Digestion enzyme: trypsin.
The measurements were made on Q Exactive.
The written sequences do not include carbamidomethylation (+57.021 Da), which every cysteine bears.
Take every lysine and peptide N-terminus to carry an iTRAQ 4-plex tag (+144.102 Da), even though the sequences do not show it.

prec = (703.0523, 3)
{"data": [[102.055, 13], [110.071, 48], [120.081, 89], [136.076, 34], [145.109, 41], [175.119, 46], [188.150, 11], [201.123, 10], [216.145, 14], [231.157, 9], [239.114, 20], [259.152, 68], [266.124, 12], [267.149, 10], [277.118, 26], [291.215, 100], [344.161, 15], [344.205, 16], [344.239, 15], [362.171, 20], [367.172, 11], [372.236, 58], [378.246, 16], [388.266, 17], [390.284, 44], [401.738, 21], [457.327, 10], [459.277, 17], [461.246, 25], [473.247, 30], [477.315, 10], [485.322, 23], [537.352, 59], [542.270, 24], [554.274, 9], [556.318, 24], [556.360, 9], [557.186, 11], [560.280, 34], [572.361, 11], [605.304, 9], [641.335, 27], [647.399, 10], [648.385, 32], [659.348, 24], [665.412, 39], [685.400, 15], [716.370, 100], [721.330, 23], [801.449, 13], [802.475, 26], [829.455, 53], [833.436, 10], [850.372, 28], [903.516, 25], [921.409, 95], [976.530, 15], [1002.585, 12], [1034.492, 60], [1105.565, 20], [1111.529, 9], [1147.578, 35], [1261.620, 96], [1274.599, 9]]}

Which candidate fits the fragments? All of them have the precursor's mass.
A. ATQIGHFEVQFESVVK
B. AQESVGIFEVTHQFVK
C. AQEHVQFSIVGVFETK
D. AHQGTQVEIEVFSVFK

Option B. Count the b and y ions that match: 3 for A, 17 for B, 4 for C and 3 for D.

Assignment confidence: confident
Peak labels: 291.215 is y1 +K, 390.284 is y2 +V, 537.352 is y3 +F, 665.412 is y4 +Q, 802.475 is y5 +H, 401.738 is y5²⁺, 903.516 is y6 +T, 1002.585 is y7 +V, 216.145 is b1 +A, 344.205 is b2 +Q, 473.247 is b3 +E, 560.280 is b4 +S, 659.348 is b5 +V, 716.370 is b6 +G, 829.455 is b7 +I, 976.530 is b8 +F, 1105.565 is b9 +E, 647.399 is y4-H2O, 648.385 is y4-NH3, 542.270 is b4-H2O, 641.335 is b5-H2O, 188.150 is a1, 201.123 is int VT, 239.114 is int TH, 266.124 is int HQ, 277.118 is int FE, 367.172 is int THQ, 102.055 is E immonium, 110.071 is H immonium, 120.081 is F immonium, 145.109 is whole tag